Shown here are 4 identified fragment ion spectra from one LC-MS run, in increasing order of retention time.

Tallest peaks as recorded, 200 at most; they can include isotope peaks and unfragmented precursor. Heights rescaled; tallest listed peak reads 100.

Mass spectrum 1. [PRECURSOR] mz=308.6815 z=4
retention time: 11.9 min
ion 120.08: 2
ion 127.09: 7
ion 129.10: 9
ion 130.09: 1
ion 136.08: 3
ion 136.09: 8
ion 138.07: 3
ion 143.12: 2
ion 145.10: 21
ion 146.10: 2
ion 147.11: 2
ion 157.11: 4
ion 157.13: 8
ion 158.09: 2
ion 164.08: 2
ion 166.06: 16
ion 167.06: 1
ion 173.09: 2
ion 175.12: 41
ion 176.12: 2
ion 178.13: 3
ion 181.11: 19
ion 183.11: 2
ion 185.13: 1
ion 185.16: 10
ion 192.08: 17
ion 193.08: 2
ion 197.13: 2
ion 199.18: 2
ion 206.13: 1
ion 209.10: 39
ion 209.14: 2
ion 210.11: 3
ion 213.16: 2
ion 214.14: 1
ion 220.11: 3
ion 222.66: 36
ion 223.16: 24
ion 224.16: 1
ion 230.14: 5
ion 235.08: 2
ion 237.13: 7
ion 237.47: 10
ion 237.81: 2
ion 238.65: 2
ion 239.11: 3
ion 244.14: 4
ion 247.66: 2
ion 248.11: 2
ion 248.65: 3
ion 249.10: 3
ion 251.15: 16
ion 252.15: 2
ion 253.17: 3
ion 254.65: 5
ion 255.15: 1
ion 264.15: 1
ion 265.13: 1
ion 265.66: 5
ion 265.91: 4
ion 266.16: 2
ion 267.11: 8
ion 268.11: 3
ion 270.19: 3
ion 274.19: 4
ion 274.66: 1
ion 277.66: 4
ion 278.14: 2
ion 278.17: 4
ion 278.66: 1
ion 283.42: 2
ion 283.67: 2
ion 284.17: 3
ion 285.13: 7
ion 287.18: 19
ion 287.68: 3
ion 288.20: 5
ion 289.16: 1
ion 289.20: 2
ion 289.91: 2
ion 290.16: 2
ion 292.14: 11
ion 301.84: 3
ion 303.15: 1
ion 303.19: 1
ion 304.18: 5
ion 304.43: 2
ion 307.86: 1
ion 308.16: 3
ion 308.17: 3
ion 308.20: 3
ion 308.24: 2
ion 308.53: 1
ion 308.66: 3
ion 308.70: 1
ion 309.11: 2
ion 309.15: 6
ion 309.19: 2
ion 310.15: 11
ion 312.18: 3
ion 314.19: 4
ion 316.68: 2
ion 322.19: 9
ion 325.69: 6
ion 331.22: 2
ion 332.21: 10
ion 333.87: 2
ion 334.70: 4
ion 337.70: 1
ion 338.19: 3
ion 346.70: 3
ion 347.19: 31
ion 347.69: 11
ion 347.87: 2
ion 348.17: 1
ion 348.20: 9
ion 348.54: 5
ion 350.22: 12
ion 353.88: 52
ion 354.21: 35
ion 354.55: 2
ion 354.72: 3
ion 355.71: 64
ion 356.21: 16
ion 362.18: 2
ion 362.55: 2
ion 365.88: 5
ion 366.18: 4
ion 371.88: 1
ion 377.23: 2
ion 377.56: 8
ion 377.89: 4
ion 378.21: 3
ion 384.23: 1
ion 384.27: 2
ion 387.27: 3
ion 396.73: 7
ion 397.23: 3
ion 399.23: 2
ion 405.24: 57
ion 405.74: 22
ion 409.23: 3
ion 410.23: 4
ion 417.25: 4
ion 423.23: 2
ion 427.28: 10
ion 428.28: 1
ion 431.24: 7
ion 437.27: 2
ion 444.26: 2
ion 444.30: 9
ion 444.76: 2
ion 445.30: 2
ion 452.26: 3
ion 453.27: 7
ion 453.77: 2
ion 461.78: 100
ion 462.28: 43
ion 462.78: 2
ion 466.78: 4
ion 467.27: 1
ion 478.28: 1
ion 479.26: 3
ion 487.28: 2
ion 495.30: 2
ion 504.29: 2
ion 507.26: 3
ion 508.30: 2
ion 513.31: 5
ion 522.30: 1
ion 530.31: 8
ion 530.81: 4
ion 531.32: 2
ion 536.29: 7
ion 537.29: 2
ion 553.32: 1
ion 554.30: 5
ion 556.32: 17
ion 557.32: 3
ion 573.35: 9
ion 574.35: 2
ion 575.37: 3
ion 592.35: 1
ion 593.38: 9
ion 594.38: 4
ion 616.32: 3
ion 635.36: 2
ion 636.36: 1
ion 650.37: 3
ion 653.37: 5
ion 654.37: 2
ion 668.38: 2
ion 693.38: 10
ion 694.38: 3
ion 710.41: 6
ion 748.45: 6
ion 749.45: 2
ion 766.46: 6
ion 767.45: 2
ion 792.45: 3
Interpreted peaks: 175.12 y1; 331.22 y2; 444.30 y3; 222.66 y3++; 573.35 y4; 287.18 y4++; 710.41 y5; 355.71 y5++; 237.47 y5+++; 405.24 y6++; 461.78 y7++; 530.31 y8++; 353.88 y8+++; 265.66 y8++++; 377.56 y9+++; 283.42 y9++++; 173.09 b2; 423.23 b4; 522.30 b5; 157.11 y1-H2O; 158.09 y1-NH3; 314.19 y2-NH3; 427.28 y3-NH3; 214.14 y3-NH3++; 556.32 y4-NH3; 278.17 y4-H2O++; 278.66 y4-NH3++; 693.38 y5-NH3; 346.70 y5-H2O++; 347.19 y5-NH3++; 792.45 y6-NH3; 396.73 y6-NH3++; 453.27 y7-NH3++; 292.14 b3-H2O; 504.29 b5-H2O; 145.10 a2; 304.18 prec-H2O++++; 181.11 internal AH-CO; 185.16 internal LV-CO; 209.10 internal AH; 209.14 internal VH-CO; 213.16 internal LV; 223.16 internal HL-CO; 237.13 internal VH; 239.11 internal HE-CO; 249.10 internal HE-H2O; 251.15 internal HL; 267.11 internal HE; 270.19 internal LR; 322.19 internal AHL; 348.17 internal VHE-H2O; 350.22 internal HLV; 366.18 internal VHE; 399.23 internal ELR; 479.26 internal LVHE; 487.28 internal HLVH; 536.29 internal HELR; 146.10 a2 isotope; 176.12 y1 isotope; 210.11 internal AH isotope; 224.16 internal HL-CO isotope; 237.81 y5+++ isotope; 252.15 internal HL isotope; 265.91 y8++++ isotope; 266.16 y8++++ 2nd isotope; 283.67 y9++++ isotope; 287.68 y4++ isotope; 304.43 prec-H2O++++ isotope; 347.69 y5-NH3++ isotope; 354.21 y8+++ isotope; 354.55 y8+++ 2nd isotope; 356.21 y5++ isotope; 377.89 y9+++ isotope; 397.23 y6-NH3++ isotope; 405.74 y6++ isotope; 428.28 y3-NH3 isotope; 445.30 y3 isotope; 453.77 y7-NH3++ isotope; 462.28 y7++ isotope; 462.78 y7++ 2nd isotope; 530.81 y8++ isotope; 537.29 internal HELR isotope; 557.32 y4-NH3 isotope; 574.35 y4 isotope; 694.38 y5-NH3 isotope
Best match: TAHLVHELRR [99%]
PTMs: none

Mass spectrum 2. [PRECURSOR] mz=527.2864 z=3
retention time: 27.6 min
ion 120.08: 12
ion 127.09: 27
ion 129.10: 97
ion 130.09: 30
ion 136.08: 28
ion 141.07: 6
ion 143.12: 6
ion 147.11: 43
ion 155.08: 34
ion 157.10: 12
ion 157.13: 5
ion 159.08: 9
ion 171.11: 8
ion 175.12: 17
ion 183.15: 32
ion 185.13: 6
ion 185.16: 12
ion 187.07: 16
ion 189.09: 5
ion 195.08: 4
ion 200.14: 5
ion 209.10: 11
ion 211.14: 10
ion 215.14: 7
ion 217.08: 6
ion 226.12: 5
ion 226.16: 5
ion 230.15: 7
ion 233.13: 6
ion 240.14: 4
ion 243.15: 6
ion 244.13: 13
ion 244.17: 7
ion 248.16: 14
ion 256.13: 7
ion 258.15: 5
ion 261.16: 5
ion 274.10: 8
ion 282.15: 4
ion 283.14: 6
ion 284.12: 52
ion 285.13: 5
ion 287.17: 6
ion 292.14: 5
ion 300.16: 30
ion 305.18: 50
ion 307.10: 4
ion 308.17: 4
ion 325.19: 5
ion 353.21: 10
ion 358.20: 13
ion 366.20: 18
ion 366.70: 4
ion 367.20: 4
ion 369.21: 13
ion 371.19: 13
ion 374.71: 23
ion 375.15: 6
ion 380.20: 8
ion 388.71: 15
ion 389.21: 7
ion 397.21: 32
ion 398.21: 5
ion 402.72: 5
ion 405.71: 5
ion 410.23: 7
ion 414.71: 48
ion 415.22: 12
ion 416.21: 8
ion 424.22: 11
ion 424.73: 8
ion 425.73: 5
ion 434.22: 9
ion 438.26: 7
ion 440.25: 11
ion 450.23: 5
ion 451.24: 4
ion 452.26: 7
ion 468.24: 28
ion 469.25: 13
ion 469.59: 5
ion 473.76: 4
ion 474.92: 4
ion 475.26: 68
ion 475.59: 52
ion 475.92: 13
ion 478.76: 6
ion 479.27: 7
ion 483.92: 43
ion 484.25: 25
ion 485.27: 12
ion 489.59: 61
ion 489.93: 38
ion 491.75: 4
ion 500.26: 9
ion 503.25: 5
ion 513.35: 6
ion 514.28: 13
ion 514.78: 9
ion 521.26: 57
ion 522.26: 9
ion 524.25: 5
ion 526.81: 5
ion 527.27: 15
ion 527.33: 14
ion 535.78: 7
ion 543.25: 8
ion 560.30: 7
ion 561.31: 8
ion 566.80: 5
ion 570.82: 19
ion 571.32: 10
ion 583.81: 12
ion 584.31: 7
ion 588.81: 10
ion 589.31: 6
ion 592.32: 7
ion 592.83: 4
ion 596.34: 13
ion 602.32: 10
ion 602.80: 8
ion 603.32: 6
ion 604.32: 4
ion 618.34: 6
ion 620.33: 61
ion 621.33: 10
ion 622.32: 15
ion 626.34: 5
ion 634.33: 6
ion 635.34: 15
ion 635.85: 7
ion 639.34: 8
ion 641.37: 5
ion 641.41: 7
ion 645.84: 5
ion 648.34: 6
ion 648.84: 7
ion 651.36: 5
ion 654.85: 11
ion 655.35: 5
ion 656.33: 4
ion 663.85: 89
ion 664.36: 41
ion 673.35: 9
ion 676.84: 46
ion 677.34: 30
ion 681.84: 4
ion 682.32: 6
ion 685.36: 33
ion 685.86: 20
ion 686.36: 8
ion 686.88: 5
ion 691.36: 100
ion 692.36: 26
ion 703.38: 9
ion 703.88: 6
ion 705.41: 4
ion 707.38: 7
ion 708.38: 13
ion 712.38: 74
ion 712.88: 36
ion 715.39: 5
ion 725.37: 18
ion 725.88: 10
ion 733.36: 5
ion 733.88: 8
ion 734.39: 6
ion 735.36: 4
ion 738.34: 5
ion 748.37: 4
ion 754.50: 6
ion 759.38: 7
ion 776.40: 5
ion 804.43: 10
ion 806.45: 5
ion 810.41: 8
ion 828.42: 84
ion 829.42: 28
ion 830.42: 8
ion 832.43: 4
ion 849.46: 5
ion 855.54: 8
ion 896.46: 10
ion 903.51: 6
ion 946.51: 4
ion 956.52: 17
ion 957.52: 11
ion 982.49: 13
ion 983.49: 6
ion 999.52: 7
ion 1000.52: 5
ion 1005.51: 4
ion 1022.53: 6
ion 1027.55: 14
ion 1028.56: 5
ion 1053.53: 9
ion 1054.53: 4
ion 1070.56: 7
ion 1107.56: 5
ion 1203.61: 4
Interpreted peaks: 147.11 y1; 248.16 y2; 305.18 y3; 434.22 y4; 521.26 y5; 620.33 y6; 691.36 y7; 828.42 y8; 414.71 y8++; 956.52 y9; 478.76 y9++; 1027.55 y10; 514.28 y10++; 570.82 y11++; 635.34 y12++; 663.85 y13++; 712.38 y14++; 475.26 y14+++; 157.10 b1; 130.09 y1-NH3; 230.15 y2-H2O; 287.17 y3-H2O; 416.21 y4-H2O; 209.10 y4-NH3++; 503.25 y5-H2O; 602.32 y6-H2O; 673.35 y7-H2O; 810.41 y8-H2O; 405.71 y8-H2O++; 626.34 y12-H2O++; 654.85 y13-H2O++; 703.38 y14-H2O++; 129.10 a1; 226.16 a2; 127.09 internal PG-CO; 141.07 internal GT-H2O; 143.12 internal AV-CO; 155.08 internal PG; 157.13 internal LA-CO; 159.08 internal GT; 171.11 internal AV; 185.13 internal LA; 187.07 internal GE; 189.09 internal SE-CO; 200.14 internal AK; 217.08 internal SE; 240.14 internal AVS-H2O; 258.15 internal AVS; 274.10 internal SEG; 282.15 internal GEL-H2O; 284.12 internal PGE; 300.16 internal GEL; 308.17 internal HAV; 371.19 internal GELA; 375.15 internal SEGT; 397.21 internal PGEL; 468.24 internal PGELA; 596.34 internal PGELAK; 285.13 internal PGE isotope; 398.21 internal PGEL isotope; 415.22 y8++ isotope; 469.25 internal PGELA isotope; 475.59 y14+++ isotope; 475.92 y14+++ 2nd isotope; 479.27 y9++ isotope; 514.78 y10++ isotope; 522.26 y5 isotope; 571.32 y11++ isotope; 603.32 y6-H2O isotope; 604.32 y6-H2O 2nd isotope; 621.33 y6 isotope; 635.85 y12++ isotope; 655.35 y13-H2O++ isotope; 664.36 y13++ isotope; 692.36 y7 isotope; 703.88 y14-H2O++ isotope; 712.88 y14++ isotope; 829.42 y8 isotope; 957.52 y9 isotope; 1028.56 y10 isotope
Best match: (carb)-LPGELAKHAVSEGTK [99%]
PTMs: carbamylation on the N-terminus

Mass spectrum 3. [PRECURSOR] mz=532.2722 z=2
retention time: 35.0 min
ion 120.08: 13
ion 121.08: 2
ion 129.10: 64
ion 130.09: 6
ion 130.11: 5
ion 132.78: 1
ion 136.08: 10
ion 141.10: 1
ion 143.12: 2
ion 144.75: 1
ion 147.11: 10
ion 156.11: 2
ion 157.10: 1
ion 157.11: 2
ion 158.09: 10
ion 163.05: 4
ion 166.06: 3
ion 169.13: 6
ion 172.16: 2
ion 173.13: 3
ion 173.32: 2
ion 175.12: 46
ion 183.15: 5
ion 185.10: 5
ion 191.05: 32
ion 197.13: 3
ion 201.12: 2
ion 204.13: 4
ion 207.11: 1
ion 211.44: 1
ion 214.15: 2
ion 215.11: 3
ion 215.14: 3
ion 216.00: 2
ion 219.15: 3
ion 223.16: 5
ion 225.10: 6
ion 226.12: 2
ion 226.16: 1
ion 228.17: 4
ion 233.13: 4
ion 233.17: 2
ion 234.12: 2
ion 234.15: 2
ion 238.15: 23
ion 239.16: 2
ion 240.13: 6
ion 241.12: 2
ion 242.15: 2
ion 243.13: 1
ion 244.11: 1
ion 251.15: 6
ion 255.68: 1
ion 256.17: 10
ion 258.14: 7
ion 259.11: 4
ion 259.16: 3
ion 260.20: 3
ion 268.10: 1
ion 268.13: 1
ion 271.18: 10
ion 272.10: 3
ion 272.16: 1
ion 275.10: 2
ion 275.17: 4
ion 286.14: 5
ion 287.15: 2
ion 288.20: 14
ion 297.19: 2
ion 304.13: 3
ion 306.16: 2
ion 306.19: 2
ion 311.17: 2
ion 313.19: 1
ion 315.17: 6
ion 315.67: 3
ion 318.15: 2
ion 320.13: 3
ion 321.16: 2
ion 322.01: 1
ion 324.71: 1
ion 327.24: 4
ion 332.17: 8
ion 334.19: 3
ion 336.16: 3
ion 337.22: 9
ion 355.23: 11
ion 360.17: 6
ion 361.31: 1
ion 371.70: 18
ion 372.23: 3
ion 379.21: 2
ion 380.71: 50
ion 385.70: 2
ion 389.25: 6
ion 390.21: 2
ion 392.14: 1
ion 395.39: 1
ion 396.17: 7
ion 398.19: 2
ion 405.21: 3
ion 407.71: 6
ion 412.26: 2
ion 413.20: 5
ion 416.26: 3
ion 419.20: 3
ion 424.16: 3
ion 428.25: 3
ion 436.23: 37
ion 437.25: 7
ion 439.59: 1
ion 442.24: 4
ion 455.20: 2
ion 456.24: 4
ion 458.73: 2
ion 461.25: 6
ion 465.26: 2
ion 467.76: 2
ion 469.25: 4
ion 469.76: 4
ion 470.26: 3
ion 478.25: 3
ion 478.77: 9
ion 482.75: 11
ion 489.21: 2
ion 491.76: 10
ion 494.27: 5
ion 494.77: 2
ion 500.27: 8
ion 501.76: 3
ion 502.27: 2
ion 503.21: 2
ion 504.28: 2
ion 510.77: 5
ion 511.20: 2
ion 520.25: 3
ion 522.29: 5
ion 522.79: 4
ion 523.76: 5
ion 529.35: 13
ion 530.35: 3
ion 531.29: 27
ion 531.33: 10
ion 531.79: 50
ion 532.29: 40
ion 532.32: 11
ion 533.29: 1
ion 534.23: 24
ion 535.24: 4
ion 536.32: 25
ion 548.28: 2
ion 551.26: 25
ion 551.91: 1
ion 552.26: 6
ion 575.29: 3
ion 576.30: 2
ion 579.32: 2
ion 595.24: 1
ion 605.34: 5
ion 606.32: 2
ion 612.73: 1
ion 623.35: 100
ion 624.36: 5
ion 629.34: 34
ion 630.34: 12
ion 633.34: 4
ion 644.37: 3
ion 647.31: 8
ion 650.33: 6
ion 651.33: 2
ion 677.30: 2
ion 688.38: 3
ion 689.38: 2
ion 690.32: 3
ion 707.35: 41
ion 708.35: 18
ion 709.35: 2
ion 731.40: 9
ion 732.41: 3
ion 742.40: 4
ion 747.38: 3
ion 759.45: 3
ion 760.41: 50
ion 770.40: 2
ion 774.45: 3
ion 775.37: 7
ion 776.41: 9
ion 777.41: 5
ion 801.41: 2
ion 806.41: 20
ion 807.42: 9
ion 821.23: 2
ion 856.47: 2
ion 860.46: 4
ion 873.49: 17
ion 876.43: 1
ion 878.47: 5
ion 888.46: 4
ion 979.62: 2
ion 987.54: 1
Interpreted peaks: 175.12 y1; 288.20 y2; 389.25 y3; 536.32 y4; 623.35 y5; 760.41 y6; 380.71 y6++; 873.49 y7; 437.25 y7++; 191.05 b1; 304.13 b2; 157.11 y1-H2O; 158.09 y1-NH3; 271.18 y2-NH3; 372.23 y3-NH3; 605.34 y5-H2O; 606.32 y5-NH3; 742.40 y6-H2O; 371.70 y6-H2O++; 856.47 y7-NH3; 428.25 y7-H2O++; 240.13 b2-CH4SO; 163.05 a1; 413.20 a3; 500.27 prec-CH4SO++; 523.76 prec-NH3++; 318.15 internal SFT-H2O; 336.16 internal SFT; 120.08 imm. F; 121.08 imm. F isotope; 624.36 y5 isotope
Best match: (carb)-M(ox)LHSFTLR [99%]
PTMs: carbamylation on the N-terminus and oxidation on M1

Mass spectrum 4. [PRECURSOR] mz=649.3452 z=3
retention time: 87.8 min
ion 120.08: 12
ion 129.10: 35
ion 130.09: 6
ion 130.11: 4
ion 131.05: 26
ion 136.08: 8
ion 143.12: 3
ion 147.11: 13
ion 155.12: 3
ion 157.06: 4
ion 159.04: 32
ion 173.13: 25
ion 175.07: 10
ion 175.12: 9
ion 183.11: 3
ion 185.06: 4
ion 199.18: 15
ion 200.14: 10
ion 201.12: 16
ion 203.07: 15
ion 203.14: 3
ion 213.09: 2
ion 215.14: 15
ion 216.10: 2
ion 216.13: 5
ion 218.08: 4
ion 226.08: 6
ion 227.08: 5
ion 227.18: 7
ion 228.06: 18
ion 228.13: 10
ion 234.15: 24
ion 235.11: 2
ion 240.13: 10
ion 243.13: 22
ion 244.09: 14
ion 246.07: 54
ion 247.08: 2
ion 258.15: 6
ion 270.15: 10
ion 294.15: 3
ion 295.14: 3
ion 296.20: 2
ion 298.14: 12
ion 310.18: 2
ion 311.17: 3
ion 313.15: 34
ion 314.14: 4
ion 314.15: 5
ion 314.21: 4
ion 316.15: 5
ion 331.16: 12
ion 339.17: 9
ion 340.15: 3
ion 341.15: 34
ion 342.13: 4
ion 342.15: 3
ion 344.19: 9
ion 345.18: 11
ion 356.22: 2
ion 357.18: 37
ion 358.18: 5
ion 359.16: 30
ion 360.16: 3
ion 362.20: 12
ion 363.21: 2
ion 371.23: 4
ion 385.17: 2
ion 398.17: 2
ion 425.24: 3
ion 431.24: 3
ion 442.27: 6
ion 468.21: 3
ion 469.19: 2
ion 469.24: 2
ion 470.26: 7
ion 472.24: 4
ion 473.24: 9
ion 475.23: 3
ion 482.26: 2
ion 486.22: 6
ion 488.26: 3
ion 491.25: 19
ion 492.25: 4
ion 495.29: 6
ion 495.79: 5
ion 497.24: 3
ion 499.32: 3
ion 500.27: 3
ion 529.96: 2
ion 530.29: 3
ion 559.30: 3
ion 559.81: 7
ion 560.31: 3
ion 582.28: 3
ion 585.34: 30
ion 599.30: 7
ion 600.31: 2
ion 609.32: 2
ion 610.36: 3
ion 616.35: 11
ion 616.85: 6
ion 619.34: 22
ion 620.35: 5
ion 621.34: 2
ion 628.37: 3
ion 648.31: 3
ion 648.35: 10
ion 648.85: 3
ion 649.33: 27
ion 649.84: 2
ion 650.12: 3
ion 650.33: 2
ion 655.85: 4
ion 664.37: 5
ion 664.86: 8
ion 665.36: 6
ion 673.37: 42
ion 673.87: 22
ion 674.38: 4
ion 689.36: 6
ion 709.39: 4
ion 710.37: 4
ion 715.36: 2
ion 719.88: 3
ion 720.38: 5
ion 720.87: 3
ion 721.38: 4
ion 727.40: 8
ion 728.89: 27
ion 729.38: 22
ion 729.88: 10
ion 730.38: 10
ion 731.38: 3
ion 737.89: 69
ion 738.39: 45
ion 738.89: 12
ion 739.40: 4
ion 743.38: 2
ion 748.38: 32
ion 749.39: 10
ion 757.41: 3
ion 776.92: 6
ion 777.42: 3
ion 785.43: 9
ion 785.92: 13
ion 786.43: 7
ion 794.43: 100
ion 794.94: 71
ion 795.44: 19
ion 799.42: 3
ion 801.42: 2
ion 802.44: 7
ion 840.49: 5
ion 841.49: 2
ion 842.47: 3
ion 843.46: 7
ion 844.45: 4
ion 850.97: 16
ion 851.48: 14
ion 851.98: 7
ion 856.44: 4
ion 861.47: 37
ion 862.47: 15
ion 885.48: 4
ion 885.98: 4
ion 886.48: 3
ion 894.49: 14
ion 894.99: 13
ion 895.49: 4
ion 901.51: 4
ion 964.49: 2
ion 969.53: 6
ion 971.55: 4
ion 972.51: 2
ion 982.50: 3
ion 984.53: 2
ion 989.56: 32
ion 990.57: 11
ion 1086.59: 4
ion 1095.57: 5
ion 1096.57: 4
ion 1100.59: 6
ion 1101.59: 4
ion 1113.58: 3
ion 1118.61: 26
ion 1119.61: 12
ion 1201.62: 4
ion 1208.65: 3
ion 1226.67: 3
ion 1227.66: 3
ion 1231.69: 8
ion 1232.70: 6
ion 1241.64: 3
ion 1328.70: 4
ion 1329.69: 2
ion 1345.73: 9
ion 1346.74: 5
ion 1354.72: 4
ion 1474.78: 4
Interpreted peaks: 147.11 y1; 234.15 y2; 362.20 y3; 491.25 y4; 619.34 y5; 310.18 y5++; 748.38 y6; 861.47 y7; 431.24 y7++; 989.56 y8; 495.29 y8++; 1118.61 y9; 559.81 y9++; 1231.69 y10; 616.35 y10++; 1345.73 y11; 673.37 y11++; 1474.78 y12; 737.89 y12++; 794.43 y13++; 529.96 y13+++; 850.97 y14++; 894.49 y15++; 159.04 b1; 246.07 b2; 359.16 b3; 472.24 b4; 129.10 y1-H2O; 130.09 y1-NH3; 216.13 y2-H2O; 344.19 y3-H2O; 345.18 y3-NH3; 473.24 y4-H2O; 730.38 y6-H2O; 843.46 y7-H2O; 844.45 y7-NH3; 971.55 y8-H2O; 1100.59 y9-H2O; 1328.70 y11-NH3; 664.37 y11-H2O++; 664.86 y11-NH3++; 728.89 y12-H2O++; 785.43 y13-H2O++; 785.92 y13-NH3++; 885.48 y15-H2O++; 228.06 b2-H2O; 341.15 b3-H2O; 719.88 b12-NH3++; 131.05 a1; 218.08 a2; 331.16 a3; 173.13 internal SL-CO; 183.11 internal SL-H2O; 199.18 internal LL-CO; 200.14 internal NL-CO; 201.12 internal SL; 215.14 internal LE-CO; 216.10 internal QS; 226.08 internal EN-H2O; 227.18 internal LL; 228.13 internal NL; 240.13 internal EK-H2O; 243.13 internal LE; 244.09 internal EN; 258.15 internal EK; 296.20 internal SLL-H2O; 314.21 internal SLL; 339.17 internal LEN-H2O; 356.22 internal LLE; 357.18 internal LEN; 371.23 internal LEK; 470.26 internal LLEN; 486.22 internal ENLE; 499.32 internal KIEK; 500.27 internal EKIE; 130.11 y1-H2O isotope; 247.08 b2 isotope; 342.15 b3-H2O isotope; 358.18 internal LEN isotope; 360.16 b3 isotope; 363.21 y3 isotope; 492.25 y4 isotope; 495.79 y8++ isotope; 530.29 y13+++ isotope; 560.31 y9++ isotope; 616.85 y10++ isotope; 620.35 y5 isotope; 665.36 y11-NH3++ isotope; 673.87 y11++ isotope; 674.38 y11++ 2nd isotope; 720.38 b12-NH3++ isotope; 720.87 b12-NH3++ 2nd isotope; 721.38 b12-NH3++ 3rd isotope; 729.38 y12-H2O++ isotope; 729.88 y12-H2O++ 2nd isotope; 731.38 y6-H2O isotope; 738.39 y12++ isotope; 738.89 y12++ 2nd isotope; 739.40 y12++ 3rd isotope; 749.39 y6 isotope; 786.43 y13-NH3++ isotope; 794.94 y13++ isotope; 795.44 y13++ 2nd isotope; 851.48 y14++ isotope; 851.98 y14++ 2nd isotope; 862.47 y7 isotope; 885.98 y15-H2O++ isotope; 886.48 y15-H2O++ 2nd isotope; 894.99 y15++ isotope; 895.49 y15++ 2nd isotope; 990.57 y8 isotope; 1101.59 y9-H2O isotope; 1119.61 y9 isotope; 1232.70 y10 isotope; 1346.74 y11 isotope
Best match: (carb)-DSLLENLEKIEKEQSK [99%]
PTMs: carbamylation on the N-terminus

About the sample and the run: Biological source: Homo sapiens. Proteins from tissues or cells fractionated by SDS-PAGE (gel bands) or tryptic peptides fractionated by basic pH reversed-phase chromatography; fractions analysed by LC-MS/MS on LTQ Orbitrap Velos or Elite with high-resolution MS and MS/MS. Experimental condition: clinical group: histologically normal; time: adult; material: natural killer cells; extract: basic reversed-phase peptide fractionation; method: basic reversed-phase fractionation, LTQ Orbitrap Elite; fraction: 14. Precursors were fragmented using HCD.